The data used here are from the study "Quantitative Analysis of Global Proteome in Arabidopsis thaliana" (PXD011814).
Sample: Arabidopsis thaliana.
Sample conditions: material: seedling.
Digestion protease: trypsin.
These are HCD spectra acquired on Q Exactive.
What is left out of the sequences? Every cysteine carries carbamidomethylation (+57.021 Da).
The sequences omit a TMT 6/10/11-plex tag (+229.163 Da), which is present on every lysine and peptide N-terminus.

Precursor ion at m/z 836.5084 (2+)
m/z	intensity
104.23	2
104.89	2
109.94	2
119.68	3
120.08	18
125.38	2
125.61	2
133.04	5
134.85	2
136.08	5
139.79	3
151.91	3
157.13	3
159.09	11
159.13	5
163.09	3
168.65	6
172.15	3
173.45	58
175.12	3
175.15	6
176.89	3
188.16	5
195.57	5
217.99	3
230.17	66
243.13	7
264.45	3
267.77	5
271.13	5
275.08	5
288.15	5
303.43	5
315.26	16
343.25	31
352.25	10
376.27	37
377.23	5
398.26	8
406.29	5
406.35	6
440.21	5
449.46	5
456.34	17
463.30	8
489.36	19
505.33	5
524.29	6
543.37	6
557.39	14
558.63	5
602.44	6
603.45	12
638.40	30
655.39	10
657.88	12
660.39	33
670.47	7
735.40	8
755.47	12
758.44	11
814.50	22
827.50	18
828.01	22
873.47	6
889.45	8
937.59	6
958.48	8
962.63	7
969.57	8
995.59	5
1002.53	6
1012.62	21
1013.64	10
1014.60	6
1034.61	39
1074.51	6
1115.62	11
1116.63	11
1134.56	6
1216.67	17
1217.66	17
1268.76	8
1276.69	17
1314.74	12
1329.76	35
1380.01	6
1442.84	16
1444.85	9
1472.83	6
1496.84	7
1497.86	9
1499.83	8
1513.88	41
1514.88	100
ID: LLTLINDVYK with a sodium ion in place of a proton (+21.982 Da); the site is not settled (90%)
Measured neutral mass: 1671.002 Da
Marked peaks: Imm-Y (136.08); tag ion (230.17); a1 (315.26); b1 (343.25); y1 (376.27); b2 (456.34); b3 (557.39); y3 (638.40); b4 (670.47); precursor-H2O++ (827.50); precursor-H2O++ isotope (828.01); y5 (889.45); y6 (1002.53); b7 (1034.61); y7 (1115.62); b8-NH3 (1116.63); y8 (1216.67); y9 (1329.76)